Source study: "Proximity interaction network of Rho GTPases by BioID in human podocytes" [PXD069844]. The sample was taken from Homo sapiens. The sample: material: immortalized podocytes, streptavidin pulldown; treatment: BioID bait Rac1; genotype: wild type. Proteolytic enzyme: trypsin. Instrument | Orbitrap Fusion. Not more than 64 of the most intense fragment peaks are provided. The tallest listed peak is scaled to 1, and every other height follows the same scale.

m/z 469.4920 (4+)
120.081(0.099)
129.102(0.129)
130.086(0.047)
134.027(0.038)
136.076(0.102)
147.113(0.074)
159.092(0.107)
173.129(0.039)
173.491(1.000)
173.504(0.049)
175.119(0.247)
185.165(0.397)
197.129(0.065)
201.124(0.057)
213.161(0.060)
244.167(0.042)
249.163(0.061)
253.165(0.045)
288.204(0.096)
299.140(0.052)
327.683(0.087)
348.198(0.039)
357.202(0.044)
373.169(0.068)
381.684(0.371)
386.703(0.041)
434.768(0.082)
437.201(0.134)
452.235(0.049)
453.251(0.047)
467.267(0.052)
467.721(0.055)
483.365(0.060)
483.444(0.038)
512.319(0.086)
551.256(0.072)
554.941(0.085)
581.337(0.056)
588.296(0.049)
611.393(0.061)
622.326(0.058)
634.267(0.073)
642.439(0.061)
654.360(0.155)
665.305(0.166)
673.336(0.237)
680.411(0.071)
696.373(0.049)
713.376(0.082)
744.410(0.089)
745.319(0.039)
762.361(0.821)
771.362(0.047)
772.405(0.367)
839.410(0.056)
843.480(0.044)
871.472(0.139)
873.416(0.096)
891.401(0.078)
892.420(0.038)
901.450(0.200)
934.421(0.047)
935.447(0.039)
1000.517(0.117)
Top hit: IVLRLEC(cm)VEPNC(cm)RSK (90%)
Chemical formula: C78H135N23O26S2 | Theoretical neutral mass: 1873.9390 Da | Mass error: -0.1 ppm | Share of listed intensity explained: 34% | Bond coverage: 6 of 14 | Measured neutral mass: 1873.939 Da
Fragment matches: 762.361 [y6], 185.165 [a2], 381.684 [y6^2+], 665.305 [y5], 437.201 [y7-18^2+], 129.102 [y1-18], 512.319 [internal LRLE], 554.941 [y13^3+], 891.401 [y7], 147.113 [y1], 551.256 [y4], 373.169 [y6-17^2+], 213.161 [b2], 130.086 [y1-17]